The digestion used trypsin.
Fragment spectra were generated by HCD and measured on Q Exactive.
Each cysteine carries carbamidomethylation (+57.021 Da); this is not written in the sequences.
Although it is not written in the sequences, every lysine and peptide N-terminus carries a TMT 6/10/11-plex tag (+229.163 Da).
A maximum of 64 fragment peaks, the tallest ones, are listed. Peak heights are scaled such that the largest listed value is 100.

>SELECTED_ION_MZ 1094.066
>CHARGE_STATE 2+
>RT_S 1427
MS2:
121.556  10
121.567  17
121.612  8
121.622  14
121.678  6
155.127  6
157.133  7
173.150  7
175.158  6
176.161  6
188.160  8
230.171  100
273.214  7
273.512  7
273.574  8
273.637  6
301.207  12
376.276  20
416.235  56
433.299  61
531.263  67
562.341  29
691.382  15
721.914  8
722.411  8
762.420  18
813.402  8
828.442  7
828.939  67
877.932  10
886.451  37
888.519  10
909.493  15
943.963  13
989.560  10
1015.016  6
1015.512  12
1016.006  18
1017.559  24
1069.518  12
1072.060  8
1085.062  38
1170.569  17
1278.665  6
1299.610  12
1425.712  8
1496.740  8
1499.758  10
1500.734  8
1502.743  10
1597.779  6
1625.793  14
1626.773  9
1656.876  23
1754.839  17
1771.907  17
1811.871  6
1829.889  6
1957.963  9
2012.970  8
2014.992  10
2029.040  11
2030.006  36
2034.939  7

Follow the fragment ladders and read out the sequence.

Precursor m/z 1094.066 at 2+ works out to 2186.117 Da neutral mass.

y series, C-terminal residue first, counted from water plus a proton (19.018):
y1 376.276: +357.258 = K(+229.16)
y2 433.299: +57.023 = G
y3 562.341: +129.042 = E
y4 691.382: +129.041 = E
y5 762.420: +71.038 = A
y6 909.493: +147.073 = F
y7 1069.518: +160.025 = C(+57.02)
y8 1170.569: +101.051 = T
y9 1299.610: +129.041 = E
y10 1656.876: +357.266 = K(+229.16)
y11 1771.907: +115.031 = D
From the last y ion up to MH+: 415.22 = a mass that would fit A + D, or E + G, after taking off the terminal +229.16

b-ion series, N-terminus onward, starting at 1.007 (a proton):
b1 301.207: +300.200 = A with the terminal +229.16
b2 416.235: +115.028 = D
b3 531.263: +115.028 = D
b4 888.519: +357.256 = K(+229.16)
b5 1017.559: +129.040 = E
b 1425.712: +408.153 = a stretch of undetermined residues
b 1496.740: +71.028 = A
b 1625.793: +129.053 = E
b 1754.839: +129.046 = E
b 1811.871: +57.032 = G
Last b ion to MH+ minus water: 357.24 = K(+229.16)

Match: ADDKETCFAEEGK, calculated mass 2186.113 Da.

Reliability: high, 99%
Marked peaks: intact tag = 230.171, b3 = 531.263, y10(2+) = 828.939, y2 = 433.299, b2 = 416.235, precursor-H2O(2+) = 1085.062, y11(2+) = 886.451, y3 = 562.341, b5 = 1017.559, y10 = 1656.876, y1 = 376.276, y5 = 762.420, b11 = 1754.839, y11 = 1771.907, y8 = 1170.569, y6 = 909.493, y4 = 691.382, b10 = 1625.793, y12(2+) = 943.963, b1 = 301.207, y7 = 1069.518, y9 = 1299.610, b4 = 888.519, b11(2+) = 877.932, b9 = 1496.740, b8 = 1425.712, b10(2+) = 813.402, a1 = 273.214, b12 = 1811.871